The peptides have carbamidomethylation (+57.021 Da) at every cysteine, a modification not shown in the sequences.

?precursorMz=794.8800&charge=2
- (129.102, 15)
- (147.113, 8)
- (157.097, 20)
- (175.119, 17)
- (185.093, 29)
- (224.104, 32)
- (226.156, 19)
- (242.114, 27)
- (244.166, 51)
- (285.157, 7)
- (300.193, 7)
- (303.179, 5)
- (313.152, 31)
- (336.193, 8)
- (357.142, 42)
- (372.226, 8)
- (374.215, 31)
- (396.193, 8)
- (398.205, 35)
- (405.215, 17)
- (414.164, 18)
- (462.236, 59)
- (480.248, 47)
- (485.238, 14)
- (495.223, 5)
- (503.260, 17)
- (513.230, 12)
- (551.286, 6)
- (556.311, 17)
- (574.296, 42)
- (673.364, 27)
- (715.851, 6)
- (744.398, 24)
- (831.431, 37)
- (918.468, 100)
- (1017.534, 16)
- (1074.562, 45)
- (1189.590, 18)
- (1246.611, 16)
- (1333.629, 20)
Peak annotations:
- 175.119: y1+
- 303.179: y2+
- 374.215: y3+
- 503.260: y4+
- 574.296: y5+
- 673.364: y6+
- 744.398: y7+
- 831.431: y8+
- 918.468: y9+
- 1017.534: y10+
- 1074.562: y11+
- 1189.590: y12+
- 1246.611: y13+
- 1333.629: y14+
- 715.851: y15++
- 485.238: y4-H2O+
- 129.102: internal GV-CO
- 157.097: internal GV
- 185.093: internal PS
- 224.104: internal PSG-H2O
- 242.114: internal PSG
- 313.152: internal APSG
- 357.142: internal PSGD
- 414.164: internal PSGDG
- 513.230: internal PSGDGV
Candidates, best first:
* SAPSGDGVSSAVAEAQR, very strong
Modifications: none
Molecular formula: C63H105N21O27
Precursor error: -2.2 ppm
Explained intensity: 69%
Protein match: Eukaryotic peptide chain release factor GTP-binding subunit ERF3B (GSPT2, Q8IYD1)
Protein positions: 25-41
Organism: Homo sapiens
Observed mass: 1587.745 Da
Stretches of unproven order: S1-A2

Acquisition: The sample originates from Homo sapiens. The experiment used HCD for fragmentation.